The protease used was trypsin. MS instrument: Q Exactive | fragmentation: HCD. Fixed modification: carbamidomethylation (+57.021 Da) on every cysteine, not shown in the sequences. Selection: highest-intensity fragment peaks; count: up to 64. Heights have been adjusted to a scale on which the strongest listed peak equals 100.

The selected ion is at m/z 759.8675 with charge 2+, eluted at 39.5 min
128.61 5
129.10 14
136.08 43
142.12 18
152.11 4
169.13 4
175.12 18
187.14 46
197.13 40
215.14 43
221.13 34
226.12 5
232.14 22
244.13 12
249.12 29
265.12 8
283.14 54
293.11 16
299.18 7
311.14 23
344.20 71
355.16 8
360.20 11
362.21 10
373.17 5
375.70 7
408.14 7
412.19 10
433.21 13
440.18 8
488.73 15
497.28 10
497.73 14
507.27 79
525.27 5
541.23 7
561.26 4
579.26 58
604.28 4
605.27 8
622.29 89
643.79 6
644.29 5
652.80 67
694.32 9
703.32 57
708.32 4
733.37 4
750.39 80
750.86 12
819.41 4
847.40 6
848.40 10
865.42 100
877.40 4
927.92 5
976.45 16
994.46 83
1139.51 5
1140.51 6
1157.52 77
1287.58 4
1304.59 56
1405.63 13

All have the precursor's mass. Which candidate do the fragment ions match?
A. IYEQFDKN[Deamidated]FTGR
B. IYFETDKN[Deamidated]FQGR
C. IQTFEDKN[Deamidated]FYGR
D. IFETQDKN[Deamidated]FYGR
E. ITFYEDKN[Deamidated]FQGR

Answer E: ITFYEDKN[Deamidated]FQGR.

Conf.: 98%
Assignments: y1 175.12 | y2 232.14 | y3 360.20 | y4 507.27 | y5 622.29 | y6 750.39 | y6++ 375.70 | y7 865.42 | y7++ 433.21 | y8 994.46 | y8++ 497.73 | y9 1157.52 | y9++ 579.26 | y10 1304.59 | y10++ 652.80 | y11 1405.63 | y11++ 703.32 | b2 215.14 | b3 362.21 | b4 525.27 | y5-NH3 605.27 | y6-NH3 733.37 | y7-H2O 847.40 | y7-NH3 848.40 | y8-H2O 976.45 | y8-H2O++ 488.73 | y9-H2O 1139.51 | y9-NH3 1140.51 | y10-H2O++ 643.79 | y11-H2O++ 694.32 | b2-H2O 197.13 | b3-H2O 344.20 | a2 187.14 | a4 497.28 | parent-H2O++ 750.86 | int(TF-CO) 221.13 | int(DK) 244.13 | int(TF) 249.12 | int(YE-CO) 265.12 | int(FY-CO) 283.14 | int(YE) 293.11 | int(FY) 311.14 | int(EDK-H2O) 355.16 | int(EDK) 373.17 | int(YED) 408.14 | int(TFY) 412.19 | int(FYE) 440.18 | int(TFYE) 541.23 | imm. Y 136.08